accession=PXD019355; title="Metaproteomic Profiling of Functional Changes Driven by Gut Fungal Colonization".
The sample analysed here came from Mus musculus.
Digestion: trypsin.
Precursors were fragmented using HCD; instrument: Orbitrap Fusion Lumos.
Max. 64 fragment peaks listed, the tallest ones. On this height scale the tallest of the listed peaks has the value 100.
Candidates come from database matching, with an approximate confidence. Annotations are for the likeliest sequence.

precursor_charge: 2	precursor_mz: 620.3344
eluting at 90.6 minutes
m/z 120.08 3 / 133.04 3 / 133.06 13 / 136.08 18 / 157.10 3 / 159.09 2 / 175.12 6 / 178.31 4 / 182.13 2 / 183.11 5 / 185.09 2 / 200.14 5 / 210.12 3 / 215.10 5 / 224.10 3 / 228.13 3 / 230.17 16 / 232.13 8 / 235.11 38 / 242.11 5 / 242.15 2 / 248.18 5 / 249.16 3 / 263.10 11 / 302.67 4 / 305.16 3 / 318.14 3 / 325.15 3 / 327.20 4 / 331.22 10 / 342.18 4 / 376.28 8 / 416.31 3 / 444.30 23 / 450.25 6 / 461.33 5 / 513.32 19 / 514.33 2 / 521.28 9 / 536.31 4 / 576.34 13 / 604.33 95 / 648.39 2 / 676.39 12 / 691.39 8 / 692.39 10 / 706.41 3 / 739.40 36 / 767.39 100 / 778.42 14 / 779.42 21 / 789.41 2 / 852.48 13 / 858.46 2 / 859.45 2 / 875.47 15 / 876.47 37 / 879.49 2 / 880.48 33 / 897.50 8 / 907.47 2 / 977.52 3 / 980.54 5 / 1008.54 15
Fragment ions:
- 133.06: y(1) +N
- 232.13: y(2) +V
- 331.22: b(1) +[+229.1629]-T
- 444.30: b(2) +L
- 604.33: b(3) +C[+57.0215]
- 767.39: b(4) +Y
- 880.48: b(5) +I
- 1008.54: b(6) +Q
- 215.10: y(2)-NH3
- 342.18: y(3)-H2O
- 416.31: a(2)
- 576.34: a(3)
- 739.40: a(4)
- 852.48: a(5)
- 980.54: a(6)
- 200.14: internal QV-CO
- 228.13: internal QV
- 242.15: internal IQ
- 133.04: Imm-C(cam)
- 136.08: Imm-Y
- 230.17: cleaved tag
Best hit: [+229.1629]-TLC[+57.0215]YIQVN
Estimated confidence: 0.99
Other candidates: none in contention
Mods: a TMT 6/10/11-plex tag on the N-terminus and carbamidomethylation on C3
Elemental formula: C52[13C]4H91N12[15N]O16S
Calculated monoisotopic mass: 1238.6532 Da
Mass error: +0.8 ppm
Explained intensity: 58%
Protein: Cadherin-17 (Cdh17, Q9R100)
Specificity: one end was not made by the enzyme
Residues the ladder does not order: none